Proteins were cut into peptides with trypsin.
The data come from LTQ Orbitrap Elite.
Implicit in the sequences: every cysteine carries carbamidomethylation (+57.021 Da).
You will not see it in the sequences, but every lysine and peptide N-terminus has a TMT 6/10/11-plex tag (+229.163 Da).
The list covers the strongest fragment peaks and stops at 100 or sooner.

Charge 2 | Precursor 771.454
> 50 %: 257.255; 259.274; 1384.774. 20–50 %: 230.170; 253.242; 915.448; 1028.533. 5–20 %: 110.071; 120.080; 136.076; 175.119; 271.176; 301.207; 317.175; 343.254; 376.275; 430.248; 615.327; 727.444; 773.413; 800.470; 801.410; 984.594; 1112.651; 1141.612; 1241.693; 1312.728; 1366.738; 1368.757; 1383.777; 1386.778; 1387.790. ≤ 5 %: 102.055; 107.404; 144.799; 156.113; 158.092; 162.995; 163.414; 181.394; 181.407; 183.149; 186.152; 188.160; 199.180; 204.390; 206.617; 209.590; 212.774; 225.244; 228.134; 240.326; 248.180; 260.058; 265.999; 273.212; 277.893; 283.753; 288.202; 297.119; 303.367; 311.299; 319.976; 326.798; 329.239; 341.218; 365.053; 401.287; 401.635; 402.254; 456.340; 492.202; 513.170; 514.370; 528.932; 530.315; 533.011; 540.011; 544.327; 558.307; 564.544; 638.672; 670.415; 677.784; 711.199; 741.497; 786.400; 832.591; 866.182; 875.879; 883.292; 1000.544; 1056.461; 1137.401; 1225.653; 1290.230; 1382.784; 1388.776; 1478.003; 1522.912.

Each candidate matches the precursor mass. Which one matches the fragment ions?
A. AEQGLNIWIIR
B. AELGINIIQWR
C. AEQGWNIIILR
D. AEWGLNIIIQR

C; AEQGWNIIILR. Number of matched b and y ions: 11 for A, 5 for B, 16 for C and 5 for D.

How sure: almost certain
Peak identities: 102.055 = imm(E), 158.092 = y1-NH3, 175.119 = y1, 230.170 = cleaved tag, 271.176 = y2-NH3, 273.212 = a1, 288.202 = y2, 301.207 = b1, 341.218 = NII internal, 401.287 = y3, 402.254 = a2, 430.248 = b2, 514.370 = y4, 530.315 = a3, 558.307 = b3, 615.327 = b4, 741.497 = y6, 773.413 = a5, 801.410 = b5, 915.448 = b6, 984.594 = y8, 1000.544 = a7, 1028.533 = b7, 1112.651 = y9, 1141.612 = b8, 1241.693 = y10